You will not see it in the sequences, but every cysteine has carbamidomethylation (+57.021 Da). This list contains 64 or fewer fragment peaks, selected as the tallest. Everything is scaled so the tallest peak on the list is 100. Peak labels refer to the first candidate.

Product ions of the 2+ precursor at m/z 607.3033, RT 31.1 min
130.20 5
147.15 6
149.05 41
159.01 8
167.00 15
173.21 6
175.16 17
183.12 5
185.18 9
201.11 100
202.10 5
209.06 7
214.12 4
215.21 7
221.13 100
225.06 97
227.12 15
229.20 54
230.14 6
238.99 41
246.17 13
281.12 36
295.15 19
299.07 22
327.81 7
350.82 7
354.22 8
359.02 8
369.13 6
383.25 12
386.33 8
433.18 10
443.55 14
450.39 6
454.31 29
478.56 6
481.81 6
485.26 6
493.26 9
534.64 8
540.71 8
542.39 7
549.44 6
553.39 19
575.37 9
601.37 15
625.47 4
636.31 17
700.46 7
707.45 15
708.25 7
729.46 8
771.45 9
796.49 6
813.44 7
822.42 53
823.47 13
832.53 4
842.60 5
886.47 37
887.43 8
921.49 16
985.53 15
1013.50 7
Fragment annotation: y1 at 175.16, a2 at 201.11, b2 at 229.20, y2 at 246.17, y6^2 at 350.82, y3 at 383.25, y7^2 at 386.33, y4 at 454.31, y9^2 at 493.26, y5 at 553.39, y6 at 700.46, y7 at 771.45, b8-18 at 813.44, y8 at 886.47, y8 iso1 at 887.43, y9 at 985.53
Best candidate: DLVDAM[+15.9949]VAHAR (99%)
Theoretical neutral mass: 1212.5921 Da
Precursor mass error: -0.0 ppm
Intensity explained: 32%
Bond coverage: 9 of 10
Source protein: CysO-cysteine peptidase (MSMEI_4780, I7FR33)
Species: Mycolicibacterium smegmatis
Neutral mass: 1212.592 Da

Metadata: This one is from Mycolicibacterium smegmatis. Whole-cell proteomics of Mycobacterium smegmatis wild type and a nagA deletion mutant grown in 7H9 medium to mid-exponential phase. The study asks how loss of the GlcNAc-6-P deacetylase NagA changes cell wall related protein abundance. Sample details: material: whole cells; medium: Middlebrook 7H9; time: mid-exponential phase (OD600 0.8); genotype: wild type. The digest was prepared with trypsin. Data were collected on Orbitrap Fusion. Fragment tolerance: 0.5 m/z.